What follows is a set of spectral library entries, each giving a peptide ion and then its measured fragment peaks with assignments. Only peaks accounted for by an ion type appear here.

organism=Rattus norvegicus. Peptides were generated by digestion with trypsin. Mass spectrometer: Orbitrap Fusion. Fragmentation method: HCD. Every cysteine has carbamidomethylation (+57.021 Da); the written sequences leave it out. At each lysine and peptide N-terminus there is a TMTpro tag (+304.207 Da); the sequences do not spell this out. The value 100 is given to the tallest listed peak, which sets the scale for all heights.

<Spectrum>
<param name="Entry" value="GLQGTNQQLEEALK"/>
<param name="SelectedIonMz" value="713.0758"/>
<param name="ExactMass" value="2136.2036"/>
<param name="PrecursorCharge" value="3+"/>
<masses>215.139 225.124 241.082 242.150 243.109 243.134 257.125 259.093 305.214 330.130 362.235 447.325 451.319 475.319 564.404 575.383 603.378 635.441 660.400 733.451 743.437 746.472 761.446 764.483 875.487 893.524 1003.551 1131.603</masses>
<heights>7 4 8 5 9 13 6 7 16 4 17 9 100 42 48 4 55 22 21 5 7 5 24 13 18 6 10 7</heights>
<ann>"LE-CO internal" "LE-H2O internal" "EE-H2O internal" "LQ internal" "NQ internal" "LE internal" "QQ internal" "EE internal" "cleaved tag" "EEA internal" "b1" "a2" "y1" "b2" "y2" "a3" "b3" "y3" "b4" "a5" "b5-H2O" "y4-H2O" "b5" "y4" "b6" "y5" "b7" "b8"</ann>
</Spectrum>
Est. probability: 0.99

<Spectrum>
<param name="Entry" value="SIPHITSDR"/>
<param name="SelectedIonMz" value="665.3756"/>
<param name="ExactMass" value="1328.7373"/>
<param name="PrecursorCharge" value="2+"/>
<masses>157.109 158.092 175.119 207.124 223.155 235.119 251.150 273.119 290.146 305.215 348.203 364.251 370.225 377.178 392.246 426.767 449.251 477.291 477.335 478.225 487.320 505.330 536.283 574.283 591.310 602.383 651.310 656.371 711.446 728.369 739.442 808.393 825.421 938.506</masses>
<heights>5 9 92 12 5 100 9 6 5 9 27 11 37 10 86 7 8 5 24 16 17 83 6 4 9 7 30 5 7 6 22 13 54 11</heights>
<ann>"y1-H2O" "y1-NH3" "y1" "PH-CO internal" "HI-CO internal" "PH internal" "HI internal" "y2-NH3" "y2" "cleaved tag" "IPH internal" "a1" "b4++" "y3" "b1" "b5++" "PHIT internal" "b6++" "a2" "y4" "b2-H2O" "b2" "PHITS internal" "y5-NH3" "y5" "b3" "PHITSD internal" "precursor-H2O++" "a4" "y6" "b4" "y7-NH3" "y7" "y8"</ann>
</Spectrum>
Est. probability: 0.99

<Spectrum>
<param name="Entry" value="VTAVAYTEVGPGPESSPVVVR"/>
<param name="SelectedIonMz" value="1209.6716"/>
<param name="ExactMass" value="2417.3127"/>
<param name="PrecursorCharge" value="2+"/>
<masses>155.081 175.119 197.129 227.103 274.187 296.197 305.214 373.255 376.288 381.177 383.229 404.282 487.320 505.330 548.372 552.350 558.357 569.377 576.367 647.441 656.408 675.436 743.441 746.473 881.542 909.536 969.536 992.573 1010.585 1026.557 1121.616 1123.610 1139.626 1162.618 1163.607 1180.631 1238.690 1279.699 1295.713 1408.741 1509.788 1672.854 1743.889 1842.961 1913.997 2015.039</masses>
<heights>4 23 7 7 5 5 39 5 58 10 4 100 9 54 15 5 27 20 93 17 8 74 39 63 7 21 10 5 6 9 10 34 10 4 8 41 6 26 4 10 14 19 24 10 7 16</heights>
<ann>"GP internal" "y1" "PV internal" "PE internal" "y2" "PVV internal" "cleaved tag" "y3" "a1" "PGPE internal" "SPVV internal" "b1" "b2-H2O" "b2" "a3" "y5-NH3" "b3-H2O" "y5" "b3" "a4" "y6" "b4" "y7" "b5" "a6" "b6" "y9" "b7-H2O" "b7" "y10" "b8-H2O" "y11" "b8" "y12-H2O" "y12-NH3" "y12" "b9" "y13" "b10" "y14" "y15" "y16" "y17" "y18" "y19" "y20"</ann>
</Spectrum>
Est. probability: 0.90

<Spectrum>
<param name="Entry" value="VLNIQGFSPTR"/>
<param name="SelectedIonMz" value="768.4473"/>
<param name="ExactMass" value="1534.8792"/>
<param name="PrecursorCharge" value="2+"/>
<masses>120.081 158.092 175.119 305.214 356.192 373.219 376.288 404.283 413.215 443.225 460.250 517.367 607.319 631.410 647.313 664.342 744.494 792.400 872.552 929.573 1019.527 1132.612</masses>
<heights>38 12 60 63 60 30 62 100 8 15 22 32 8 79 8 24 17 17 10 12 22 43</heights>
<ann>"imm(F)" "y1-NH3" "y1" "cleaved tag" "y3-NH3" "y3" "a1" "b1" "NIQG internal" "y4-NH3" "y4" "b2" "y5" "b3" "y6-NH3" "y6" "b4" "y7" "b5" "b6" "y9" "y10"</ann>
</Spectrum>
Est. probability: 0.99

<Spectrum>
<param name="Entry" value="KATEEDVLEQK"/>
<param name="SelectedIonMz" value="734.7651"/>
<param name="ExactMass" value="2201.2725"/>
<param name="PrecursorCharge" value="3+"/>
<masses>305.214 369.262 451.320 455.304 519.826 561.368 562.352 579.377 584.347 641.860 690.410 691.394 708.421 737.517 747.936 812.458 821.506 920.574 1035.598 1282.713 1465.773 1466.778</masses>
<heights>38 8 60 5 9 6 18 25 6 100 10 31 28 9 10 5 20 10 4 11 5 6</heights>
<ann>"cleaved tag" "b1++" "y1" "b3++" "b4++" "y2-H2O" "y2-NH3" "y2" "b5++" "b6++" "y3-H2O" "b7++" "y3" "b1" "b8++" "b9++" "y4" "y5" "y6" "b6" "y10" "y10 M+1"</ann>
</Spectrum>
Est. probability: 0.99